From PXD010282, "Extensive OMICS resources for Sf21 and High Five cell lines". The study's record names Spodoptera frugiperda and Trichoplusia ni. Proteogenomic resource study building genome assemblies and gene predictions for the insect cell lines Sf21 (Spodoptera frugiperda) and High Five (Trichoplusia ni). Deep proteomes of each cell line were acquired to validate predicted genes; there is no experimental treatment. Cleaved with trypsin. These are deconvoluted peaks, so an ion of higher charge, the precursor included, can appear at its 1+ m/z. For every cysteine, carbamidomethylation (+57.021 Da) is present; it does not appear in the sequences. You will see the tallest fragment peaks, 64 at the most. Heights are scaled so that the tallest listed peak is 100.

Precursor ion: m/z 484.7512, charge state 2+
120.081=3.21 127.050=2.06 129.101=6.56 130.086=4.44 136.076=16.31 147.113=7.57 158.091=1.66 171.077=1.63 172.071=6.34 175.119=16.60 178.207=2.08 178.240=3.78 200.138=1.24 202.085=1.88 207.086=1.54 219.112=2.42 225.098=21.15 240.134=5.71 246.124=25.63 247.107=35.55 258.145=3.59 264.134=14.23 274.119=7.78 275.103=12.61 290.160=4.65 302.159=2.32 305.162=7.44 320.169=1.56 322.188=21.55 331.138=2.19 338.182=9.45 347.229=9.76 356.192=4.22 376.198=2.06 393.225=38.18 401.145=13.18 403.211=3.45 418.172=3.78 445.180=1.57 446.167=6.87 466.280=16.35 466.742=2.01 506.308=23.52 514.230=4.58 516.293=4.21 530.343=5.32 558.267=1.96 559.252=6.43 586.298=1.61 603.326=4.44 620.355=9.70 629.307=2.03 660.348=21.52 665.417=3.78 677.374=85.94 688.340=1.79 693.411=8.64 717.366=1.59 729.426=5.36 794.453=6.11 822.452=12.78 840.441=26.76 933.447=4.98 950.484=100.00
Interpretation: QYGNLAFR
Confidence: firm, 99%
Modified residues: none
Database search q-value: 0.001
Labelled peaks: y1 = 175.12, y2 = 322.19, y3 = 393.23, y4 = 506.31, y5 = 620.36, y6 = 677.37, y7 = 840.44, y1-17 = 158.09, y2-17 = 305.16, y3-17 = 376.20, y5-17 = 603.33, y6-17 = 660.35, b2-18 = 274.12, b2-17 = 275.10, b3-18 = 331.14, b4-18 = 445.18, b4-17 = 446.17, b5-18 = 558.27, b5-17 = 559.25, b6-18 = 629.31, a2 = 264.13, internal GN = 172.07, internal AF = 219.11, internal GNLA = 356.19, F immonium = 120.08, Y immonium = 136.08